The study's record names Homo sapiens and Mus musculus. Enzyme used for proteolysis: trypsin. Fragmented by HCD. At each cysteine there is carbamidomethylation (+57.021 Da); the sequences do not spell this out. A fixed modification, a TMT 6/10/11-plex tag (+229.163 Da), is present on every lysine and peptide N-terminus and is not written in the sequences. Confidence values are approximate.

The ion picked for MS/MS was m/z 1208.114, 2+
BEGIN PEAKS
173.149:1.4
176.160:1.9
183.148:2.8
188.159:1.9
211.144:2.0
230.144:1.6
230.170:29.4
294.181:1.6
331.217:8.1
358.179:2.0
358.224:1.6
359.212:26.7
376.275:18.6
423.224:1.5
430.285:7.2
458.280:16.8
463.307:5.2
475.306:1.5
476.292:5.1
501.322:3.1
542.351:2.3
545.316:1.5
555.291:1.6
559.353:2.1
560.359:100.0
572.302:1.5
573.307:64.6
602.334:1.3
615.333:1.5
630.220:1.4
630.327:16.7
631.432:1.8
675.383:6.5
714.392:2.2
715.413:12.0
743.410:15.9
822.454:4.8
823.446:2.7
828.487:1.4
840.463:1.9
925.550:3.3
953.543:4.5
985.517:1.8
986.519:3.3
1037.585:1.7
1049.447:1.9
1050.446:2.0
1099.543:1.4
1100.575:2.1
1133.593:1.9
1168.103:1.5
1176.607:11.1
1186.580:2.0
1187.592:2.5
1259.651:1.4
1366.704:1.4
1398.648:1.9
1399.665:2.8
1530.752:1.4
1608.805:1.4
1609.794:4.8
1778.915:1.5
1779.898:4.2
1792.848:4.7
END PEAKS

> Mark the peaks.
int LP-CO = 183.15, int LP = 211.14, tag ion = 230.17, a1 = 331.22, int PIM[Oxidation] = 358.18, b1 = 359.21, y1 = 376.28, a2 = 430.29, b2 = 458.28, y2 = 463.31, y3-H2O = 542.35, a3 = 545.32, b3-H2O = 555.29, y3 = 560.36, b3 = 573.31, a4 = 602.33, b4 = 630.33, y4 = 675.38, a5 = 715.41, b5 = 743.41, y5 = 822.45, b6 = 840.46, a7 = 925.55, b7 = 953.54, y6 = 985.52, b8 = 1100.58, y8 = 1186.58, y8 iso1 = 1187.59, b11-CH4SO = 1366.70, y12-CH4SO = 1608.81, y14-CH4SO = 1778.92

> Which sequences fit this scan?
EVN[Deamidated]GLPIM[Oxidation]ESNYFDPSK (prob. 0.99)

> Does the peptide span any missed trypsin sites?
None present.

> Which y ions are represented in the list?
y1, y2, y3, y4, y5, y6 and y8.

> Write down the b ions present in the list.
b1, b2, b3, b4, b5, b6, b7 and b8.